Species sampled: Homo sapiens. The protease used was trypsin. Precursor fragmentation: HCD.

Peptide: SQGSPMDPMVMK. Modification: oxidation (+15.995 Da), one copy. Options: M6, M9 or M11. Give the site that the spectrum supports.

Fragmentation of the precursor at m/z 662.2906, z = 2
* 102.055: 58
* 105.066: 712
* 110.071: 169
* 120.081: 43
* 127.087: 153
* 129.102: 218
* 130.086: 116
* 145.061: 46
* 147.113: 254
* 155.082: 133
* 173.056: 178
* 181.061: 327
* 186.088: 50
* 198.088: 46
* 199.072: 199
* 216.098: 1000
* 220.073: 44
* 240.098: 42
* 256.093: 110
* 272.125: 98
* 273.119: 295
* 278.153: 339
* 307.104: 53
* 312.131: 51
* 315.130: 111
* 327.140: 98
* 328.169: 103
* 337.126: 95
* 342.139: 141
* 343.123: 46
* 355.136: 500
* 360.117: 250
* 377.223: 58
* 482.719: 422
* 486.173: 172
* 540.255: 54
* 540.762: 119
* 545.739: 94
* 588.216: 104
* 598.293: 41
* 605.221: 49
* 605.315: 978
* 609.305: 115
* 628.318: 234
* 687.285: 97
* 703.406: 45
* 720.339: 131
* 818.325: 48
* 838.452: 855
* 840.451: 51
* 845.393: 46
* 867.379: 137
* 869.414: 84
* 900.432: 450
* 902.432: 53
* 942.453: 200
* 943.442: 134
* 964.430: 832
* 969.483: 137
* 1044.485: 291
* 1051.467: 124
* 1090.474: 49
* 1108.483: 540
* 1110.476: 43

Site assignment: M6 (SQGSPM[+15.9949]DPMVMK). For y(5) at 605.315 and y(6) at 720.339, M6 gives a match and placement on M9 gives none. Agreement with y(2) at 278.153, y(5) at 605.315 and y(6) at 720.339 is found for M6 but not for M11.

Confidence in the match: very strong, 99%
Fragment ions: 147.113 is y(1); 278.153 is y(2); 377.223 is y(3); 605.315 is y(5); 720.339 is y(6); 867.379 is y(7); 964.430 is y(8); 482.719 is y(8)++; 1051.467 is y(9); 1108.483 is y(10); 216.098 is b(2); 273.119 is b(3); 129.102 is y(1)-H2O; 130.086 is y(1)-NH3; 900.432 is y(8)-CH4SO; 1044.485 is y(10)-CH4SO; 1090.474 is y(10)-H2O; 545.739 is y(10)-H2O++; 198.088 is b(2)-H2O; 199.072 is b(2)-NH3; 256.093 is b(3)-NH3; 342.139 is b(4)-H2O; 343.123 is b(4)-NH3; 145.061 is internal GS; 186.088 is internal QG; 328.169 is internal PMV; 588.216 is internal PM[+15.9949]DPM; 687.285 is internal PM[+15.9949]DPMV